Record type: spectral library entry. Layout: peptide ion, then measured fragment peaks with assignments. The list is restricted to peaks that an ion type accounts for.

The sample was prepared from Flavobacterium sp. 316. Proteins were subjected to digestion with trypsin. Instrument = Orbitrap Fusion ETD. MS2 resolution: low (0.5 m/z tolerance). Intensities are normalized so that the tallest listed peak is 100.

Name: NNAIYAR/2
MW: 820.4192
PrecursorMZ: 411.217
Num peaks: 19
136.2 52 immonium Y
157.1 17 y1-H2O
175.1 98 y1
201.2 14 a2
211.2 22 b2-H2O
212.2 62 b2-NH3
228.2 5 y2-H2O
229.1 100 b2
246.2 38 y2
283.1 22 b3-NH3
300.1 26 b3
392.2 24 y3-NH3
402.4 29 precursor-H2O²⁺
522.4 94 y4
523.4 31 y4+i
593.4 46 y5
594.4 22 y5+i
690.4 16 y6-NH3
707.5 8 y6
Estimated confidence: 0.95

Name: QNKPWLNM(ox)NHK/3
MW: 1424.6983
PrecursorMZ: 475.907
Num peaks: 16
129.2 100 y1-H2O
147.1 16 y1
159.1 37 immonium W
243.1 11 b2
284.2 63 y2
353.2 25 b3-H2O
398.2 11 y3
432.2 11 b7-H2O²⁺
451.2 17 b4-NH3
528.3 10 y8²⁺ or y4-NH3
545.4 16 y4
592.3 11 y9²⁺
659.3 26 y5
772.4 9 y6
1055.5 8 y8
1056.6 4 y8+i
Estimated confidence: 0.99

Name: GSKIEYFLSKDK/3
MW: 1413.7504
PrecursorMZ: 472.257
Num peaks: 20
120.2 60 immonium F
129.1 100 y1-H2O
136.2 82 immonium Y
147.2 15 y1
262.1 37 y2
273.1 7 b3
368.3 10 b4-H2O
386.3 11 b4
390.2 16 y3
459.4 9 y4-H2O
477.3 55 y4
478.4 11 y4+i
497.3 8 b5-H2O
515.4 18 b5 or y8²⁺
590.4 36 y5
591.4 14 y5+i
678.4 17 b6
737.4 12 y6
825.4 6 b7
900.4 5 y7
Estimated confidence: 0.99

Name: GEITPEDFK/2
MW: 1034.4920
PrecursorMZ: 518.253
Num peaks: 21
129.2 46 y1-H2O
147.2 26 y1
159.1 57 a2
169.1 5 b2-H2O
187.2 73 b2
294.2 42 y2
300.2 17 b3
318.3 17 y5²⁺
373.2 6 a4
401.3 10 b4
409.2 22 y3
410.3 7 y3+i
538.3 9 y4
617.4 6 y5-H2O
635.4 100 y5
636.4 36 y5+i
718.3 7 y6-H2O
736.3 40 y6
737.4 15 y6+i
849.5 13 y7
850.5 7 y7+i
Estimated confidence: 0.99

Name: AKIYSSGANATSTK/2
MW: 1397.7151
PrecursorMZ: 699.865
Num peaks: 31
129.1 100 y1-H2O
136.2 7 immonium Y
147.1 5 y1
182.2 2 b2-H2O
183.2 5 b2-NH3
200.1 55 b2
248.2 5 y2
285.3 5 a3
295.2 22 b3-H2O
313.3 28 b3
335.3 8 y3
436.3 11 y4
448.3 9 a4
476.4 6 b4
507.3 7 y5
508.2 3 y5+i
604.3 3 y6-NH3
621.3 6 y6
749.5 11 y8
836.4 17 y9
837.5 11 y9+i
892.6 2 b9
905.5 4 y10-H2O
906.5 4 y10-NH3
923.4 31 y10
924.4 15 y10+i
963.6 2 b10
1086.4 30 y11
1182.5 4 y12-NH3
1199.6 17 y12
1200.6 9 y12+i
Estimated confidence: 0.99